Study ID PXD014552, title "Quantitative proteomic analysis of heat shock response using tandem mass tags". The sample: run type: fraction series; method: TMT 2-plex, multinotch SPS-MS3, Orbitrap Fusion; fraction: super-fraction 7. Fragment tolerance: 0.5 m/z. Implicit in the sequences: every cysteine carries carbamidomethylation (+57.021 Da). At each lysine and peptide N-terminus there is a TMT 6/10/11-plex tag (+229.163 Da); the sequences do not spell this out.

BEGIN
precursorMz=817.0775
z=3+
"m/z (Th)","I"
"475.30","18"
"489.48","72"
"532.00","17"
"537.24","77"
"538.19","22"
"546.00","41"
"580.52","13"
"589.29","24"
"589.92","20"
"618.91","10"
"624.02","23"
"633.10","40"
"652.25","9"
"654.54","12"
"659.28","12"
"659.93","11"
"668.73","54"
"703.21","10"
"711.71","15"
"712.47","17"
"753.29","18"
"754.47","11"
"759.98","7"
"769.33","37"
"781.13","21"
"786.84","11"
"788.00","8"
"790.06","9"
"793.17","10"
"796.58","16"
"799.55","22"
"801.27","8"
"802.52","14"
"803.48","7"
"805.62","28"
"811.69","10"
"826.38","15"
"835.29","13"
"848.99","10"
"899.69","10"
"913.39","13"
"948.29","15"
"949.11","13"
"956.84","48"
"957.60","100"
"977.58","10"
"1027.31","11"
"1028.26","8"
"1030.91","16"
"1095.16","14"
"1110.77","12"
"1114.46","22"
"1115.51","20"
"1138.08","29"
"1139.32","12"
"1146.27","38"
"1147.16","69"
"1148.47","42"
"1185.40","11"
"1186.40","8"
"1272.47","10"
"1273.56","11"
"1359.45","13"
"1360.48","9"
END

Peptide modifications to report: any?
No reportable modification.

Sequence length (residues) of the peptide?
Residue count: 18.

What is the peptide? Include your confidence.
GKFGEISSASNCTDFQSR
How sure: 99%
Runners-up: n/a

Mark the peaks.
ion	m/z
y_4	537.24
b_5 2+	489.48
b_9 2+	668.73
b_14 2+	956.84
b_6 2+	546.00
b_8 2+	633.10
b_11 2+	769.33
b_17 2+	1138.08
b_7 2+	589.29
y_4 M+1	538.19
y_9	1114.46
y_6	753.29
b_15 2+	1030.91
y_7	913.39
y_12	1359.45
y_6 M+1	754.47
y_10	1185.40
y_8	1027.31
b_13 2+	899.69
y_11	1272.47
b_12 2+	848.99
b_5	977.58
y_12 M+1	1360.48
y_5	652.25
y_14 2+	801.27
y_10 M+1	1186.40
y_8 M+1	1028.26
b_11-H2O 2+	759.98